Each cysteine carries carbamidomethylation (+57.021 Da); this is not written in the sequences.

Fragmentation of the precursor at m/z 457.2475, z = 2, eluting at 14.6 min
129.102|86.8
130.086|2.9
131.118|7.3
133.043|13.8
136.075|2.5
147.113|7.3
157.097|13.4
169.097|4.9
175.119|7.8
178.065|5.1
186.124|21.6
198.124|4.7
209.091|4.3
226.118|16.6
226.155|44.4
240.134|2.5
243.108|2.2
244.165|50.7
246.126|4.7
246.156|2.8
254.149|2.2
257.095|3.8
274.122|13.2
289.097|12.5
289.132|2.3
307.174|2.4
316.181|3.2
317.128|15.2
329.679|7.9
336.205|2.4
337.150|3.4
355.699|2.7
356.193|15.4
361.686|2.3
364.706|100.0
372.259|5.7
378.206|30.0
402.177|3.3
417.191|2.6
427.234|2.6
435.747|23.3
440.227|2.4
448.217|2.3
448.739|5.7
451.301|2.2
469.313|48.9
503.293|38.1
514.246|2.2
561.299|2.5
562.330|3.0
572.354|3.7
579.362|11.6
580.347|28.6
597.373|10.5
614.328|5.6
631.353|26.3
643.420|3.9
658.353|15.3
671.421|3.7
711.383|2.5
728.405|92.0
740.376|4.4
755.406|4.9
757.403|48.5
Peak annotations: y1 +K = 147.11, y2 +P = 244.17, y3 +K = 372.26, y4 +P = 469.31, y5 +Q = 597.37, y6 +C = 757.40, b1 +(+43.01)-L = 157.10, b2 +C = 317.13, y1-17 = 130.09, y2-18 = 226.16, y4-18 = 451.30, y5-17 = 580.35, y6-17 = 740.38, a1 = 129.10, a2 = 289.13, a3 = 417.19, p-17^2+ = 448.74, int. CQPK = 514.25, immonium C(cam) = 133.04
Shortlist:
1) (+43.01)-LCQPKPK, 90%
Modifications: carbamylation on the N-terminus
Elemental formula: C39H68N12O11S
Precursor error: -5.1 ppm
Matched intensity: 43%
Bonds covered: 6 of 6
Measured neutral mass: 912.480 Da
Order taken from the database: none

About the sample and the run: Species of origin: Mus musculus. Sample conditions: material: liver; time: adult; extract: 80S ribosome (monosome) proteins. Digestion: trypsin. Tandem mass spectra were obtained on Orbitrap Fusion Lumos by means of HCD fragmentation.